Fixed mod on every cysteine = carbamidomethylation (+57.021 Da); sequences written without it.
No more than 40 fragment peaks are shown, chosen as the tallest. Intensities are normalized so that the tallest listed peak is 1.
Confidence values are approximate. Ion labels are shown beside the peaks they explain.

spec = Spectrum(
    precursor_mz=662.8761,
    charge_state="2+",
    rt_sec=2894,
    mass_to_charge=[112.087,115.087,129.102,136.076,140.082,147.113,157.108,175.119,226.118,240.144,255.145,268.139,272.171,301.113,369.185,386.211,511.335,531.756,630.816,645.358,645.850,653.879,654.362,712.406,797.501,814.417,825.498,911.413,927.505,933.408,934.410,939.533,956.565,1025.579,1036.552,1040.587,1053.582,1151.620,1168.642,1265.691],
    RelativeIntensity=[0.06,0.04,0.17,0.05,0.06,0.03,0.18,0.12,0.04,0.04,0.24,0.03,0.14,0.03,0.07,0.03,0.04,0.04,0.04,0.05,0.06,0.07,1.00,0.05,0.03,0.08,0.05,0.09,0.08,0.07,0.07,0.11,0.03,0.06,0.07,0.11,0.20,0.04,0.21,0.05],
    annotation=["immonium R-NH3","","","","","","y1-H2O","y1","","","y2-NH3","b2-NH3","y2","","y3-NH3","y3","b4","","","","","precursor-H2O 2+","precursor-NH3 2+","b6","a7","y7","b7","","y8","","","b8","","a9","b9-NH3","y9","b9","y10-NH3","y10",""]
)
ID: RQIISNLNNPR (firm, 99%)
Modified residues: none | Chemical formula: C55H97N21O17 | Calculated mass: 1323.7371 Da | Bond coverage: 9 of 10 | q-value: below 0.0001 | Source protein: Low-density lipoprotein receptor-related protein 2 (Lrp2, A2ARV4) | Protein positions: 818-828 | Organism: Mus musculus | Order taken from the database: S5-N6

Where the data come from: Sample source (organism): Mus musculus. Cleavage enzyme: trypsin.